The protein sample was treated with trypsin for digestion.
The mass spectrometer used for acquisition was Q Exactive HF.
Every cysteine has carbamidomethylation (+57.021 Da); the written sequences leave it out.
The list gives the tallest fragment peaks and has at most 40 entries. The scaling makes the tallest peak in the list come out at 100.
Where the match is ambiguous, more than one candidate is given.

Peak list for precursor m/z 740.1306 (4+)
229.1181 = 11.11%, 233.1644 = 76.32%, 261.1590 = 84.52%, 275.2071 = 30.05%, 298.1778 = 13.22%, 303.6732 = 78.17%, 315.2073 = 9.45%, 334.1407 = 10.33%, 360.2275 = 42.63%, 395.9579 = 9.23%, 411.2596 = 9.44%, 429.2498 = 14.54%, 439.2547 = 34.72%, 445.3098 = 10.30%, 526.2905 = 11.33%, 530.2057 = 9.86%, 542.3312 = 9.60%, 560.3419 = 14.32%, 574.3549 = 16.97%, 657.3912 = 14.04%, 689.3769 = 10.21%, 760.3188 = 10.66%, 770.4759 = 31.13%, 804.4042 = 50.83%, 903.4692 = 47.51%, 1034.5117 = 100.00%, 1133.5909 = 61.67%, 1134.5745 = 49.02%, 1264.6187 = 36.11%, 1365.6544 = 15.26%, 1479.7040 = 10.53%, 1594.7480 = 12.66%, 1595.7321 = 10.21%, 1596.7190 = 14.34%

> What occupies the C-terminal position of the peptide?
Residue: lysine (K).

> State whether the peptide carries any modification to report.
No, nothing to report.

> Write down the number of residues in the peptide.
26 residues long.

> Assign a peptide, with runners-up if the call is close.
LFVLSPIIDAFFDNTMVMVDDEAVKK (confident, 99%)

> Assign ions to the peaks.
- y9, 1034.51
- b2, 261.16
- a2, 233.16
- y10, 1133.59
- y7, 804.40
- y8, 903.47
- b3, 360.23
- y11, 1264.62
- internal PIID, 439.25
- b7, 770.48
- y2, 275.21
- y5, 574.35
- y12, 1365.65
- b5, 560.34
- b6, 657.39
- y14, 1594.75
- internal ID, 229.12
- y13, 1479.70
- y4, 445.31
- y6, 689.38
- b5-18, 542.33
- internal LSPI, 411.26

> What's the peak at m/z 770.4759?
Ion: b7. m/z: 770.4759. Corresponds to the first 7 residues (LFVLSPI), charge 1+.

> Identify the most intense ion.
The ion y9 gives the peak at m/z 1034.5117; it corresponds to the last 9 residues (MVDDEAVKK), charge 1+.

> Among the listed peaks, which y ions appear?
y2, y4, y5, y6, y7, y8, y9, y10, y11, y12, y13 and y14.

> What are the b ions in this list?
b2, b3, b5, b6 and b7.